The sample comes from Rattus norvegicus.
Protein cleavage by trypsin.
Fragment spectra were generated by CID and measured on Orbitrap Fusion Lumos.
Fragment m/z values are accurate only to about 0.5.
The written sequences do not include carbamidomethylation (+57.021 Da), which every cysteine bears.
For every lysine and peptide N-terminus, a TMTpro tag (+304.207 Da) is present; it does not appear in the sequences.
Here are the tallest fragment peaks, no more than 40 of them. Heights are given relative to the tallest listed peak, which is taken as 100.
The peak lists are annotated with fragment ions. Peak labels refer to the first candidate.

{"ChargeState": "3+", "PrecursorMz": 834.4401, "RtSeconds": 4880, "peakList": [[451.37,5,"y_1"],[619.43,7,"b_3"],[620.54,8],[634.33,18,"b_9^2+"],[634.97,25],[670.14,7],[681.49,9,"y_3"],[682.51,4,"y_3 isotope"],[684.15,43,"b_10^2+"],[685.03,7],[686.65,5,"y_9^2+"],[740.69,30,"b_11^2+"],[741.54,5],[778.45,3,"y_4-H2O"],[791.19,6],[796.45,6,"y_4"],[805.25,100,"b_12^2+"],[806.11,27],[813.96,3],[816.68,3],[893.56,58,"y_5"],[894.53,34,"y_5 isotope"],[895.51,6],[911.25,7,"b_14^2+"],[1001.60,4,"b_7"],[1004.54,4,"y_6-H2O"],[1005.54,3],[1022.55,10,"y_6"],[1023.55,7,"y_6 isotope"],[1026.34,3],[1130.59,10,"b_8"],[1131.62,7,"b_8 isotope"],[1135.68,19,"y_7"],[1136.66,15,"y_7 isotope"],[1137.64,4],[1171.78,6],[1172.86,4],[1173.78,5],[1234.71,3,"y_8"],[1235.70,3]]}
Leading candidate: GEQPDGLEHVLEPDTEK, very strong
PTMs: only the fixed ones
Calculated mass: 2500.2942 Da
Error: +1.7 ppm
Backbone bonds with an ion: 10 of 16
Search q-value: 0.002
From protein: Pro-opiomelanocortin (Pomc, A6HAG4)
Residues: 199-215
Specificity: one end was not made by the enzyme